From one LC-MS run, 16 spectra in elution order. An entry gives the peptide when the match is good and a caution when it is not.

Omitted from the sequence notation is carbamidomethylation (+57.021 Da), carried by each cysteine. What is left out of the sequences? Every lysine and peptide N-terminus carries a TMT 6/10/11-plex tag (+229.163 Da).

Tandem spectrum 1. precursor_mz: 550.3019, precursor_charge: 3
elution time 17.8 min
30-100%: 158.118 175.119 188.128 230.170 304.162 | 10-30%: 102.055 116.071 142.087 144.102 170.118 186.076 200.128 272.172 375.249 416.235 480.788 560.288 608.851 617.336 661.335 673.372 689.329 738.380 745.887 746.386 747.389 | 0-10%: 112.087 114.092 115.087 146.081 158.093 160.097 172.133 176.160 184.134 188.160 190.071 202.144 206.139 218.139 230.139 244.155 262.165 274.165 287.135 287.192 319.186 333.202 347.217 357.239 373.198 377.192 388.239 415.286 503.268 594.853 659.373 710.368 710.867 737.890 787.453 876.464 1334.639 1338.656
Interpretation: GESGELGKEER, almost certain
Explained intensity: 39% | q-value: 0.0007
Explained peaks: imm. E 102.06 | imm. R-17 112.09 | y1-17 158.09 | y1 175.12 | cleaved tag 230.17 | y2-17 287.14 | b1 287.19 | y2 304.16 | a2 388.24 | b2 416.24 | y6^2 480.79 | b3 503.27 | b4 560.29 | b8^2 608.85 | y9^2 617.34 | a5 661.34 | b9^2 673.37 | b5 689.33 | b10^2 737.89

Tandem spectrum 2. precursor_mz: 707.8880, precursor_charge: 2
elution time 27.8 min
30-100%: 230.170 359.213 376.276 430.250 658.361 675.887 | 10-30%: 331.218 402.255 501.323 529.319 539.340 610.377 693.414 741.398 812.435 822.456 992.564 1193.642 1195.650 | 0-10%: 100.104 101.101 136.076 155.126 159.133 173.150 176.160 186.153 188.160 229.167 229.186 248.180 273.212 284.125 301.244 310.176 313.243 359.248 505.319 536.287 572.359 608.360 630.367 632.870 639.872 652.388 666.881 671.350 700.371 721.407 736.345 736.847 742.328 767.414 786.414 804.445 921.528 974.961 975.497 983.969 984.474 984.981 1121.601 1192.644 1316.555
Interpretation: EAVEM[Oxidation]AYK, almost certain
Explained intensity: 79% | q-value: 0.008
Explained peaks: imm. Y 136.08 | cleaved tag 230.17 | a1 331.22 | b1 359.21 | y1-17 359.25 | y1 376.28 | a2 402.26 | b2 430.25 | a3 501.32 | b3 529.32 | y2 539.34 | y3 610.38 | a4 630.37 | b4 658.36 | p-64^2 675.89 | y4-64 693.41 | b5-64 741.40 | b6-64 812.44 | y5-64 822.46 | y6-64 921.53 | b7-64 975.50 | y7-64 992.56

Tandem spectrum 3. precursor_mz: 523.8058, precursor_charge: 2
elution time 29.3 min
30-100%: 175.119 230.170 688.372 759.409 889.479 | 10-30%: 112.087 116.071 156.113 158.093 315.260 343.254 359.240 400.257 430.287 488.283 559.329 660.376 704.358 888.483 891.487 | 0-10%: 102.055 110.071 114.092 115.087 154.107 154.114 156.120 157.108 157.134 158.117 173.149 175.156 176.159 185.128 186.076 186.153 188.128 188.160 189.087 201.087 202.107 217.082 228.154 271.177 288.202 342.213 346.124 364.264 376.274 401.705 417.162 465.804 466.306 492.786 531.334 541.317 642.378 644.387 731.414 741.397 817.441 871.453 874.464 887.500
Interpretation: LSEEAIR, highly likely or ISEEALR, less likely
Explained intensity: 68%
Explained peaks for the first candidate: imm. E 102.06 | imm. R-17 112.09 | y1-18 157.11 | internal AI-28 157.13 | y1-17 158.09 | y1 175.12 | internal AI 185.13 | internal SE-28 189.09 | internal EA 201.09 | internal SE 217.08 | cleaved tag 230.17 | y2-17 271.18 | y2 288.20 | a1 315.26 | y3-17 342.21 | b1 343.25 | internal SEE 346.12 | y3 359.24 | internal SEEA 417.16 | b2 430.29 | y4 488.28 | a3 531.33 | b3-18 541.32 | b3 559.33 | a4 660.38 | b4 688.37 | y6 704.36 | a5 731.41 | b5-18 741.40 | b5 759.41

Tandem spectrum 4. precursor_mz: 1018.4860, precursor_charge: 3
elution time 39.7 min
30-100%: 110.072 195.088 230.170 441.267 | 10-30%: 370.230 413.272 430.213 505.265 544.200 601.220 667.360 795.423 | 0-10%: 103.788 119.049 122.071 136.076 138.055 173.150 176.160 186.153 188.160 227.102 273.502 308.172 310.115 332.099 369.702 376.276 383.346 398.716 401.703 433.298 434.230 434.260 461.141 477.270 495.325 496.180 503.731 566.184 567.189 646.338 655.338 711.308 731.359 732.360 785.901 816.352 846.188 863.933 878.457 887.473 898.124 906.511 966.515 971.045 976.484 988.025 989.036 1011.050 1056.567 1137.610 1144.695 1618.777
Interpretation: M[Oxidation]GAPEAGM[Oxidation]AEYLFDKHTLGHGDES, highly likely
Explained intensity: 52% | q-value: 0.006
Explained peaks: imm. H 110.07 | imm. Y 136.08 | cleaved tag 230.17 | internal LGH 308.17 | internal HGD 310.12 | b2-64 370.23 | b2 434.23 | b3-64 441.27 | a3 477.27 | b3 505.27 | y5 544.20 | y6 601.22 | y10-18^2 646.34 | y10^2 655.34 | b5-64 667.36 | b5 731.36 | b7-64 795.42

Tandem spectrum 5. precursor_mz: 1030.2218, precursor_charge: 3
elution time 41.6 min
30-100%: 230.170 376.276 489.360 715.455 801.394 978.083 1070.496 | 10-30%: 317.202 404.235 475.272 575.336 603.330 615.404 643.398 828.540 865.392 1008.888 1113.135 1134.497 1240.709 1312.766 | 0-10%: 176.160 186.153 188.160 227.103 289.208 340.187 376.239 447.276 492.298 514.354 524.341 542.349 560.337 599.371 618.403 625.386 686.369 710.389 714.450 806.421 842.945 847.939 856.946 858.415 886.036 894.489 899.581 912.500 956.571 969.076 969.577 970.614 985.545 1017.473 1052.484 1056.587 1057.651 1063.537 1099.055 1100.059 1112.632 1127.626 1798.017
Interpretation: SSAQM[Oxidation]DGPDPSKTPSASAALPELK, almost certain
Explained intensity: 84% | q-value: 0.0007
Explained peaks: internal PE 227.10 | cleaved tag 230.17 | a1 289.21 | b1 317.20 | internal LPE 340.19 | a2 376.24 | y1 376.28 | b2 404.24 | a3 447.28 | b3 475.27 | y2 489.36 | internal PSK-18 524.34 | internal PSK 542.35 | a4 575.34 | b4 603.33 | y3 618.40 | internal PSKT 643.40 | b5-64 686.37 | y4 715.46 | b6-64 801.39 | y5 828.54 | b7-64 858.42 | b6 865.39 | y13^2 886.04 | y6 899.58 | y15-18^2 969.08 | y15-17^2 969.58 | y7 970.61 | y15^2 978.08 | p-64^3 1008.89 | y8 1057.65 | b9-64 1070.50 | y18^2 1112.63 | y18^2 13C 1113.14 | b9 1134.50 | y11 1312.77

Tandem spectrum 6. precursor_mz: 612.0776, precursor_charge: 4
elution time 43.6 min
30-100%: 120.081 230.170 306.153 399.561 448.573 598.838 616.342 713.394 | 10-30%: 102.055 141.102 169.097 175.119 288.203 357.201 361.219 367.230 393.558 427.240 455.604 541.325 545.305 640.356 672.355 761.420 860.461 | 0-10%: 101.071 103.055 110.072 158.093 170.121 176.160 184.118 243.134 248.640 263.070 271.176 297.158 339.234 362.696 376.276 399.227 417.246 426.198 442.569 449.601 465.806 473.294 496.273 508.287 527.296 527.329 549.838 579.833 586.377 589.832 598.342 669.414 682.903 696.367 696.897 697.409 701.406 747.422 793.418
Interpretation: HEDLKDM[Oxidation]LEFPAQELR, almost certain
Explained intensity: 83% | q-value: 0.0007
Explained peaks: imm. Q 101.07 | imm. E 102.06 | imm. H 110.07 | imm. F 120.08 | internal PA-28 141.10 | y1-17 158.09 | internal PA 169.10 | y1 175.12 | b1^2 184.12 | cleaved tag 230.17 | internal LE 243.13 | b2^2 248.64 | internal DM[Oxidation] 263.07 | y2-17 271.18 | y2 288.20 | internal PAQ 297.16 | b3^2 306.15 | a1 339.23 | y6^2 357.20 | b5^3 361.22 | b4^2 362.70 | b1 367.23 | b6^3 399.56 | y3 417.25 | internal PAQE 426.20 | b7^3 448.57 | internal KD 473.29 | b2 496.27 | y4-18 527.30 | b5^2 541.33 | y4 545.31 | internal DLK 586.38 | b6-18^2 589.83 | b6^2 598.84 | y5 616.34 | b7^2 672.36 | y6-17 696.37 | internal DLKD 701.41 | y6 713.39 | b9^2 793.42 | y7 860.46

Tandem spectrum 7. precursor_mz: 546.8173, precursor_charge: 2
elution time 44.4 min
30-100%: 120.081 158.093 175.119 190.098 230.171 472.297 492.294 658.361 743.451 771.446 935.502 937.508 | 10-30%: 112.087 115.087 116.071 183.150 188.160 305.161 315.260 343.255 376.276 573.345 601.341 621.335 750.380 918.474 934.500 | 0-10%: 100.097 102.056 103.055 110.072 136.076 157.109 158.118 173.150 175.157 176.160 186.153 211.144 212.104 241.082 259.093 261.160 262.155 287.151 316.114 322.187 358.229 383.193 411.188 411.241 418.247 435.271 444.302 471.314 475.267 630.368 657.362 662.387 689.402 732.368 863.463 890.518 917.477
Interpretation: LEEGLFR, almost certain
Explained intensity: 72% | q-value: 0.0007
Explained peaks: imm. E 102.06 | imm. R-17 112.09 | imm. F 120.08 | y1-18 157.11 | y1-17 158.09 | y1 175.12 | cleaved tag 230.17 | internal EE-18 241.08 | internal EE 259.09 | internal LF 261.16 | y2-17 305.16 | a1 315.26 | internal EEG 316.11 | y2 322.19 | b1 343.26 | y3-17 418.25 | y3 435.27 | a2 444.30 | b2 472.30 | y4-17 475.27 | y4 492.29 | a3 573.35 | b3 601.34 | y5 621.34 | a4 630.37 | b4 658.36 | y6-18 732.37 | a5 743.45 | y6 750.38 | b5 771.45

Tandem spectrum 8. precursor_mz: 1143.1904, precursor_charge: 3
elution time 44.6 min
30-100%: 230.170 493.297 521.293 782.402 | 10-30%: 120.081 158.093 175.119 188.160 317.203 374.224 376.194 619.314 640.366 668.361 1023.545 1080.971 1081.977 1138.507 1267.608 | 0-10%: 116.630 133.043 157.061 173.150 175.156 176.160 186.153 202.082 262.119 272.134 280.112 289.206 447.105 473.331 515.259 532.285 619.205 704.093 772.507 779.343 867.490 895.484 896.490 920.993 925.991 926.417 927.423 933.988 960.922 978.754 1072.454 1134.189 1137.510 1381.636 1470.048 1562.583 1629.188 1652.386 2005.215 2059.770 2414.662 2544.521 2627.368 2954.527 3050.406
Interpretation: SGFFNLQEDNQKGCEECFCSGVSNR, almost certain
Explained intensity: 75% | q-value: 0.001
Explained peaks: imm. F 120.08 | imm. C(cam) 133.04 | y1-17 158.09 | y1 175.12 | internal SN 202.08 | cleaved tag 230.17 | internal FN 262.12 | y2-17 272.13 | a1 289.21 | b1 317.20 | b2 374.22 | y3 376.19 | a3 493.30 | y5-17 515.26 | b3 521.29 | y5 532.29 | y6 619.31 | a4 640.37 | b4 668.36 | y7 779.34 | b5 782.40 | a6 867.49 | b6 895.48 | y8 926.42 | b12^2 933.99 | b7 1023.55 | y16-17^2 1072.45 | y16^2 1080.97 | p-17^3 1137.51 | b9 1267.61 | b10 1381.64

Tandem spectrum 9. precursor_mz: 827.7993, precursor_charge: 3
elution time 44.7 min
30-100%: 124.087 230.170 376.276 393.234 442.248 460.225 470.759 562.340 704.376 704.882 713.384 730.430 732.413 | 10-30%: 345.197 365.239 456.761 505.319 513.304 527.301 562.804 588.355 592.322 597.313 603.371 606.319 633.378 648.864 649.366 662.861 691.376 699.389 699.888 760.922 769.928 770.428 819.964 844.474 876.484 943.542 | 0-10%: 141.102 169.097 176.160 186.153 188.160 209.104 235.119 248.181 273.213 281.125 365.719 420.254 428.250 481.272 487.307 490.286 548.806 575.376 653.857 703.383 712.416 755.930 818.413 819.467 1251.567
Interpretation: DDSGKYSLTLVNPAGEK, almost certain
Explained intensity: 52% | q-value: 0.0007
Explained peaks: internal PA-28 141.10 | internal PA 169.10 | cleaved tag 230.17 | b1 345.20 | y5^2 365.72 | y1 376.28 | internal TLVN 428.25 | b2 460.23 | b5^2 481.27 | y2-18 487.31 | y2 505.32 | y3 562.34 | b6^2 562.80 | b7-18^2 597.31 | b7^2 606.32 | y4 633.38 | b8-18^2 653.86 | b8^2 662.86 | b9-18^2 704.38 | b9-18^2 13C 704.88 | y5-18 712.42 | b9^2 713.38 | y5 730.43 | b10^2 769.93 | b10^2 13C 770.43 | b11^2 819.47 | b11^2 13C 819.96 | y6 844.47 | b12^2 876.48 | y7 943.54

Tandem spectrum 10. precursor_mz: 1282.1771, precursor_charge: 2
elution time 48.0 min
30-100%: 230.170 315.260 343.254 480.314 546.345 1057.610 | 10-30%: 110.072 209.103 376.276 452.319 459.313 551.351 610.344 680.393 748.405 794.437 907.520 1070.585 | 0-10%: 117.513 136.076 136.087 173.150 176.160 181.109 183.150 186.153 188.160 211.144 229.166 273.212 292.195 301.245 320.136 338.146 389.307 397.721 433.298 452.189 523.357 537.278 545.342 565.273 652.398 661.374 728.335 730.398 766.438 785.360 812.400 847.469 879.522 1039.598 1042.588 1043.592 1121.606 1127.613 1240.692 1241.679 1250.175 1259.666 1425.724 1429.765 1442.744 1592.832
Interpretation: IHAENLYGISDPLVSDSM[Oxidation]K, almost certain
Explained intensity: 90% | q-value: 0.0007
Explained peaks: imm. H 110.07 | imm. Y 136.08 | internal HA-28 181.11 | internal PL-28 183.15 | internal HA 209.10 | internal PL 211.14 | cleaved tag 230.17 | a1 315.26 | internal HAE-18 320.14 | internal HAE 338.15 | b1 343.25 | y1 376.28 | internal HAEN 452.19 | a2 452.32 | y2-64 459.31 | b2 480.31 | a3 523.36 | y3-64 546.35 | b3 551.35 | y3 610.34 | a4 652.40 | y4-64 661.37 | b4 680.39 | y5-64 748.41 | a5 766.44 | b5 794.44 | y5 812.40 | y6-64 847.47 | a6 879.52 | b6 907.52 | a7 1042.59 | y8-64 1057.61 | b7 1070.59 | y8 1121.61 | b8 1127.61 | b9 1240.69 | p-64^2 1250.18 | y10-64 1259.67 | b11-17 1425.72 | y12-64 1429.77 | b11 1442.74 | y13-64 1592.83

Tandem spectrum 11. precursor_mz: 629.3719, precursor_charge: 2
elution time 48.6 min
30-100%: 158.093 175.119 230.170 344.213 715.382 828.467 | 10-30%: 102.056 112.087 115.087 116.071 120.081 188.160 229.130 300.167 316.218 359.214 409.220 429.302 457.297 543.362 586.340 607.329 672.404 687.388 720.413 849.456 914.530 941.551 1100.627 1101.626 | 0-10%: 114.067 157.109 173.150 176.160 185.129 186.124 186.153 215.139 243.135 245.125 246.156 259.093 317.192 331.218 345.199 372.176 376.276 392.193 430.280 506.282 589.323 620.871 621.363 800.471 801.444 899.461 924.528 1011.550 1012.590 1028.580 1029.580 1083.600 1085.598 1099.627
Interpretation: NIEEILAAR, almost certain
Explained intensity: 68% | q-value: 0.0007
Explained peaks: imm. E 102.06 | imm. R-17 112.09 | y1-18 157.11 | y1-17 158.09 | y1 175.12 | internal LA 185.13 | internal IE-28 215.14 | y2-17 229.13 | cleaved tag 230.17 | internal IE 243.14 | y2 246.16 | internal EE 259.09 | y3-17 300.17 | a1 316.22 | y3 317.19 | b1 344.21 | internal IEE 372.18 | a2 429.30 | y4 430.28 | b2 457.30 | y5 543.36 | b3 586.34 | y6 672.40 | a4 687.39 | b4 715.38 | a5 800.47 | y7 801.44 | b5 828.47 | y8 914.53 | b6-17 924.53 | b6 941.55 | b7 1012.59

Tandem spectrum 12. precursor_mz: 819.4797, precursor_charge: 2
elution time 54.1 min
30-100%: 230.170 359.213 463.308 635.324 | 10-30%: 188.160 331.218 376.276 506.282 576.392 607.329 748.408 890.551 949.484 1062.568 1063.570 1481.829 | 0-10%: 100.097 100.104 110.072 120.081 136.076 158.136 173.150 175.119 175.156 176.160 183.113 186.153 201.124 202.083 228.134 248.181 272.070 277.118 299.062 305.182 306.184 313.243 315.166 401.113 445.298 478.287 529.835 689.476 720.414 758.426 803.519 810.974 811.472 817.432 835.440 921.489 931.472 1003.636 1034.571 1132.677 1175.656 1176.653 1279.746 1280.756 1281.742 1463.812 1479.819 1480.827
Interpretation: EFEISNLISK, almost certain
Explained intensity: 85% | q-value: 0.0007
Explained peaks: imm. F 120.08 | internal IS-18 183.11 | internal IS 201.12 | internal SN 202.08 | internal NL 228.13 | cleaved tag 230.17 | internal FE 277.12 | internal ISN 315.17 | a1 331.22 | b1 359.21 | y1 376.28 | y2-18 445.30 | y2 463.31 | a2 478.29 | b2 506.28 | y3 576.39 | a3 607.33 | b3 635.32 | y4 689.48 | a4 720.41 | b4 748.41 | y5 803.52 | p-17^2 810.97 | p-17^2 13C 811.47 | b5-18 817.43 | b5 835.44 | y6 890.55 | a6 921.49 | b6-18 931.47 | b6 949.48 | y7 1003.64 | a7 1034.57 | b7 1062.57 | b7 13C 1063.57 | y8 1132.68 | b8 1175.66 | b8 13C 1176.65 | y9 1279.75 | y9 13C 1280.76

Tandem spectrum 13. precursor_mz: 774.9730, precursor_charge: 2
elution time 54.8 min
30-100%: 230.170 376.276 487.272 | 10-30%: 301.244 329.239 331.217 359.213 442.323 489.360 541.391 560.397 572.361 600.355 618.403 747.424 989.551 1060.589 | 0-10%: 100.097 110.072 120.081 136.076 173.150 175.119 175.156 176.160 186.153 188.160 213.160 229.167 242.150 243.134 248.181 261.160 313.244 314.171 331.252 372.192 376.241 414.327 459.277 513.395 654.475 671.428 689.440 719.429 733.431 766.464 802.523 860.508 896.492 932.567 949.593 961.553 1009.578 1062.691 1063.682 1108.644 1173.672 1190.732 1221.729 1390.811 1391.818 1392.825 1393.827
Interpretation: EQLFLEALK, almost certain
Explained intensity: 65% | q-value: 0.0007
Explained peaks: imm. F 120.08 | cleaved tag 230.17 | internal QL 242.15 | internal LE 243.13 | internal LF 261.16 | internal LEA 314.17 | a1 331.22 | b1 359.21 | y1 376.28 | a2 459.28 | b2 487.27 | y2 489.36 | y3 560.40 | a3 572.36 | b3 600.36 | y4-18 671.43 | y4 689.44 | a4 719.43 | b4 747.42 | p-17^2 766.46 | y5 802.52 | b5 860.51 | y6-17 932.57 | y6 949.59 | a6 961.55 | b6 989.55 | b7 1060.59 | b8 1173.67 | y8 1190.73

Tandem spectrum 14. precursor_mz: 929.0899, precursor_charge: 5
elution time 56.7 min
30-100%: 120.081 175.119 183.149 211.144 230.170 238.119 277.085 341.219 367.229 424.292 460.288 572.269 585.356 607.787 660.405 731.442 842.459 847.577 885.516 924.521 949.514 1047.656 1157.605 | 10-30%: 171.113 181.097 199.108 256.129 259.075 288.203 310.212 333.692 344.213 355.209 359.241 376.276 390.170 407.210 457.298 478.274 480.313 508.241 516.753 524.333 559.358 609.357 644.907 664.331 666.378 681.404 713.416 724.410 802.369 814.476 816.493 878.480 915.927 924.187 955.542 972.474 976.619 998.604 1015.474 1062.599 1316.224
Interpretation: no confident match

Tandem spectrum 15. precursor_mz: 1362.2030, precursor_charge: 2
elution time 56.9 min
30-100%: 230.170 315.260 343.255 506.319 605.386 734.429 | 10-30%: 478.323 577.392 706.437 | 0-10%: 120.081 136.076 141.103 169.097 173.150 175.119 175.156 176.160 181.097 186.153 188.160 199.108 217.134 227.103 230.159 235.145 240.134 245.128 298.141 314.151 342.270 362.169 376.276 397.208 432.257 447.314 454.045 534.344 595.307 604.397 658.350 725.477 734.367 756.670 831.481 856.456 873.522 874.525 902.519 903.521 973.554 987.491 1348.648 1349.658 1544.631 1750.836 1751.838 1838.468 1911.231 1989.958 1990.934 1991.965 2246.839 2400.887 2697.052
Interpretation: LYVEPAAPFSAPTYMPTPEAVSR, almost certain
Explained intensity: 86% | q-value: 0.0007
Explained peaks: imm. F 120.08 | imm. Y 136.08 | internal PA-28 141.10 | internal PA 169.10 | y1 175.12 | internal PT-18 181.10 | internal PT 199.11 | internal EP 227.10 | cleaved tag 230.17 | internal PAA 240.13 | y2-17 245.13 | internal EPA 298.14 | a1 315.26 | b1 343.26 | internal PTY 362.17 | internal VEPA 397.21 | y4 432.26 | a2 478.32 | b2 506.32 | a3 577.39 | internal PTPEAV 595.31 | b3 605.39 | y6 658.35 | a4 706.44 | b4 734.43 | b5 831.48 | y8 856.46 | a6 874.53 | b6 902.52 | b6 13C 903.52 | b7 973.55 | y9 987.49 | y12 1348.65 | y16 1750.84 | y19 1989.96

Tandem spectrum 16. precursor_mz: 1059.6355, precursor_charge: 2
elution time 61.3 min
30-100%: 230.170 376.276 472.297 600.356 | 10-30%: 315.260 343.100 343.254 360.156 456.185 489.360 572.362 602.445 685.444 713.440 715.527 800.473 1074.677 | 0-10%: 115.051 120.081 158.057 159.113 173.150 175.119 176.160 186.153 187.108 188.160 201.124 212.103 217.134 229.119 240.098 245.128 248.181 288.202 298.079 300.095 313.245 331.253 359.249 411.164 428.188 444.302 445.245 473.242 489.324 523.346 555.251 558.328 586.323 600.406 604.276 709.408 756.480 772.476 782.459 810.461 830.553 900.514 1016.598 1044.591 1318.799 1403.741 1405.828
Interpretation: IEQLSPFPFDLLLK, almost certain
Explained intensity: 85% | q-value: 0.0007
Explained peaks: imm. F 120.08 | internal LS 201.12 | internal PF-28 217.13 | internal DL 229.12 | cleaved tag 230.17 | internal PF 245.13 | a1 315.26 | b1 343.25 | y1-17 359.25 | internal PFD 360.16 | y1 376.28 | a2 444.30 | internal LSPF 445.25 | b2 472.30 | internal PFDL 473.24 | y2 489.36 | a3 572.36 | internal PFDLL 586.32 | b3 600.36 | y3 602.45 | internal PFPFD 604.28 | a4 685.44 | b4 713.44 | y4 715.53 | a5 772.48 | b5-18 782.46 | b5 800.47 | y5 830.55 | a7 1016.60 | b7 1044.59 | y7 1074.68 | y9 1318.80 | b10 1403.74 | y10 1405.83

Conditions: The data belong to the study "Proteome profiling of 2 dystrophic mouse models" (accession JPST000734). The analysed material came from Mus musculus. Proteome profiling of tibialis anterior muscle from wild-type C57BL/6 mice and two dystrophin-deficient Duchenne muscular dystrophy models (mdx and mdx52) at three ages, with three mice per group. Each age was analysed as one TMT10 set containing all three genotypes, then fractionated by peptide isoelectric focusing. The sample: strain: C57BL/6 background; material: tibialis anterior muscle; health: mixed: healthy and Duchenne muscular dystrophy models; time: 80 weeks of age; multiplexed genotypes: wild type, mdx, mdx52 (3 mice each); fraction: IEF fraction 47. The protein sample was treated with trypsin for digestion. Instrument = Q Exactive; fragmentation = HCD.